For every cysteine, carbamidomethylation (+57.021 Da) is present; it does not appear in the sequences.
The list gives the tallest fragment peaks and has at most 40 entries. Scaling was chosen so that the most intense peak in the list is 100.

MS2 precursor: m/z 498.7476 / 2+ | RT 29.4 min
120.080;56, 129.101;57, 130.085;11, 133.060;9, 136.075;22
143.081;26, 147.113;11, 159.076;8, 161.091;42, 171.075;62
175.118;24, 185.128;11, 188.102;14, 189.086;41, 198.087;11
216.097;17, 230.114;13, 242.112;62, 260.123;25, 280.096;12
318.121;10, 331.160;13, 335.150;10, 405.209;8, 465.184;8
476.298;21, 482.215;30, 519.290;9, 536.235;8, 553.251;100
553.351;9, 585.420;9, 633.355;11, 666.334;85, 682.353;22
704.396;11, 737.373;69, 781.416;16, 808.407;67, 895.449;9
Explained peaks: immonium F 120.08 | int AA 143.08 | int SA 159.08 | a2 161.09 | b2-H2O 171.08 | y1 175.12 | int AL 185.13 | b2 189.09 | int SAA 230.11 | b3-H2O 242.11 | b3 260.12 | y2-NH3 318.12 | b4 331.16 | y2 335.15 | y3-NH3 465.18 | y3 482.22 | y4-NH3 536.24 | y4 553.25 | y5 666.33 | y6 737.37 | y7 808.41 | y8 895.45
Proposed peptides:
- TSAALAFCR: 0.90
Modifications: only the fixed ones; Calculated monoisotopic mass: 995.4859 Da; Precursor mass error: -5.2 ppm; Intensity explained: 74%; Observed mass: 995.481 Da; Order not shown by the fragments: none

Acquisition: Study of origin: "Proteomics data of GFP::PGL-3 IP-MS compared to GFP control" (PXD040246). Species: Caenorhabditis elegans. Recorded for this sample: material: embryos; treatment: heat stress (26 °C); extract: GFP-Trap immunoprecipitation. Peptides were produced with trypsin as the protease. Spectra were recorded on Orbitrap Exploris 480 using HCD fragmentation.